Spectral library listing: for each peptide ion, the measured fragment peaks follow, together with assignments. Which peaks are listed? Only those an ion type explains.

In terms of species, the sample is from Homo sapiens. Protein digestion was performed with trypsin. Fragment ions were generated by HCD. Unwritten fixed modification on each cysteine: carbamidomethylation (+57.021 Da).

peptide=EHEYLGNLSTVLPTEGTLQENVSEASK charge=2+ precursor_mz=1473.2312
1702.852 = 0.28 "y16"
1589.770 = 1.00 "y15"
1572.751 = 0.24 "y15-NH3"
1356.684 = 0.51 "b12"
1225.592 = 0.24 "b11-H2O"
991.469 = 0.28 "y9"
956.451 = 0.37 "b8"
938.438 = 0.37 "b8-H2O"
863.410 = 0.23 "y8"
843.363 = 0.32 "b7"
825.354 = 0.36 "b7-H2O"
711.314 = 0.15 "b6-H2O"
672.299 = 0.32 "b5"
559.217 = 0.57 "b4"
541.204 = 0.37 "b4-H2O"
521.257 = 0.30 "y5"
430.173 = 0.20 "internal HEY"
396.150 = 0.96 "b3"
378.141 = 0.54 "b3-H2O"
305.182 = 0.24 "y3"
267.109 = 0.56 "b2"
249.099 = 0.16 "b2-H2O"
234.145 = 0.13 "y2"
Certainty: confident